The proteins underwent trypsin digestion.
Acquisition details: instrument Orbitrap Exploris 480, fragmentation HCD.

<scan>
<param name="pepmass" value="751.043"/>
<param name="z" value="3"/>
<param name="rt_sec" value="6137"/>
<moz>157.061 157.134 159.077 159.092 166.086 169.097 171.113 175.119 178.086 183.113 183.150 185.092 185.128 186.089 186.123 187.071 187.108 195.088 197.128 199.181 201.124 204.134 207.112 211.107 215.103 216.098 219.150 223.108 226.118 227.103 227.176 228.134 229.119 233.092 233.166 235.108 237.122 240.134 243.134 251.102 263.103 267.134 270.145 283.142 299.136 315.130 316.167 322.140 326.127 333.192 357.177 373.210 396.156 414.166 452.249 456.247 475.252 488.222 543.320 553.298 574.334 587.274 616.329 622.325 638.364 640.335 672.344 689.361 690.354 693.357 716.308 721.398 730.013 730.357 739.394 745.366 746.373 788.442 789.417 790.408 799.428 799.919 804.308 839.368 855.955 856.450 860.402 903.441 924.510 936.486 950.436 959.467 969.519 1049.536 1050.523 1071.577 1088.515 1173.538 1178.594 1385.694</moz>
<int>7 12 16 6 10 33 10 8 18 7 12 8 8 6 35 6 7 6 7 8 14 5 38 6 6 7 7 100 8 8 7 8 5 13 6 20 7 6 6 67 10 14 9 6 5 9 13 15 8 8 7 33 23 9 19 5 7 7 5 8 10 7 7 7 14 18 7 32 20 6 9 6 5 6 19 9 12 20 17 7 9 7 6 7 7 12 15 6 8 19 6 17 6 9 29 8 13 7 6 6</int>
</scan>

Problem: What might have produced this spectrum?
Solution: K(+57.02)FAGIDVFDIEVDEKDPEK, 85%; or (+57.02)-KFAGIDVFDIEVDEKDPEK, 5%

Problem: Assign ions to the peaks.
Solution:
y3 +PEK: 373.210
y3^2: 187.108
y5 +KD: 616.329
y6 +E: 745.366
y7 +D: 860.402
y8 +V: 959.467
y9 +E: 1088.515
b2 +K(+57.02)F: 333.192
b5 +AGI: 574.334
b6 +D: 689.361
b9 +VFD: 1050.523
b2-17: 316.167

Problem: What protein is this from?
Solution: Fused malic enzyme oxidoreductase phosphotransacetylase (maeB1, Q1LIV8), residues 203 to 221.

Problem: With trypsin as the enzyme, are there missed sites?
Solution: n = 1; after K15.

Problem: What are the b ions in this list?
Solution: b2, b5, b6 and b9.